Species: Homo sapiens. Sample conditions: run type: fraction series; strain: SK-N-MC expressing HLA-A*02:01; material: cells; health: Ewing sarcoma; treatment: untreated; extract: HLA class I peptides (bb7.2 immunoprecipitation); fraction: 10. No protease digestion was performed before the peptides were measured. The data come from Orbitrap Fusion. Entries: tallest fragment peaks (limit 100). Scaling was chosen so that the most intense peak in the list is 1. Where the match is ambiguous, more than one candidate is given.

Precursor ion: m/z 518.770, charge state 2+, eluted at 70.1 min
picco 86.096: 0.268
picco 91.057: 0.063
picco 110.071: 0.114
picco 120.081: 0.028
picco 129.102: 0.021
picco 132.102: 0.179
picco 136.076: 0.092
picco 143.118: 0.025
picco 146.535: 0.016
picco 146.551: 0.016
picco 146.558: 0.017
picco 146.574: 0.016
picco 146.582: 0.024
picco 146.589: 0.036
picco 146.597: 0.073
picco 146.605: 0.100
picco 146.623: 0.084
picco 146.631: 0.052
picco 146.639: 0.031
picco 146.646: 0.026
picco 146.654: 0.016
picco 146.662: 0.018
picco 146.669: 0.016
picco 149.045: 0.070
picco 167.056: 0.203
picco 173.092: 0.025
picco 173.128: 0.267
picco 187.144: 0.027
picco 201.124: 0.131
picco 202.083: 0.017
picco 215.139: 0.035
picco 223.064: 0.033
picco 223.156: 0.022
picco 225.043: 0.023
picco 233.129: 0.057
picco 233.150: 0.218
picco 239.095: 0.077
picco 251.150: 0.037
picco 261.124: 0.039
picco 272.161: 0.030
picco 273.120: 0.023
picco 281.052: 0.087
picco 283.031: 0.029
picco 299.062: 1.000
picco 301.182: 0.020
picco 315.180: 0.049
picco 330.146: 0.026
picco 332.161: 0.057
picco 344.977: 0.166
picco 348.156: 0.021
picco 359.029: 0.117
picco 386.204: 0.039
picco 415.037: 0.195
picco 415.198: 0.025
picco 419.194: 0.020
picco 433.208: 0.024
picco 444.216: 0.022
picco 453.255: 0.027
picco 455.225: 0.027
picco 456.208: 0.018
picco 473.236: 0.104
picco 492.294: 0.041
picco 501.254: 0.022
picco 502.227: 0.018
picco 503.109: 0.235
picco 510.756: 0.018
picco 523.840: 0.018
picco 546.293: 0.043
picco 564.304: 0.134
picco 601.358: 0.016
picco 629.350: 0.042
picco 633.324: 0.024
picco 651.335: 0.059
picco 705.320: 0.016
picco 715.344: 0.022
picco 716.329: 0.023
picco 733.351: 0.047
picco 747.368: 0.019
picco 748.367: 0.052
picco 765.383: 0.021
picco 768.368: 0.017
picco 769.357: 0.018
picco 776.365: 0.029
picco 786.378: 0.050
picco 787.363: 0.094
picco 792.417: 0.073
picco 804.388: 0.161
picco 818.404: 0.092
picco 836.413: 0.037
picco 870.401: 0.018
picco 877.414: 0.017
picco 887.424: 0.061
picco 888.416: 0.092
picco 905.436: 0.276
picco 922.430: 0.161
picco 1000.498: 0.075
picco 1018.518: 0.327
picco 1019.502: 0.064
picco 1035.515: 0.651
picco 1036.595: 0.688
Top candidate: SLANSPYATL (secure)
PTMs: none; Formula: C46H73N11O16; Monoisotopic mass: 1035.5237 Da; Intensity explained: 33%; Bond coverage: 7 of 9
Annotation: 86.096 is immonium L/I, 132.102 is y1, 136.076 is immonium Y, 173.128 is a2, 201.124 is b2, 215.139 is y2-H2O, 233.150 is y2, 272.161 is b3, 273.120 is internal ANS, 330.146 is internal SPY-H2O, 332.161 is internal PYA, 348.156 is internal SPY, 386.204 is b4, 419.194 is internal SPYA, 433.208 is internal PYAT, 455.225 is b5-H2O, 456.208 is b5-NH3, 473.236 is b5, 546.293 is y5-H2O, 564.304 is y5, 633.324 is y6-H2O, 651.335 is y6, 715.344 is b7-H2O, 716.329 is b7-NH3, 733.351 is b7, 747.368 is y7-H2O, 765.383 is y7, 786.378 is b8-H2O, 787.363 is b8-NH3, 804.388 is b8, 818.404 is y8-H2O, 836.413 is y8, 887.424 is b9-H2O, 888.416 is b9-NH3, 905.436 is b9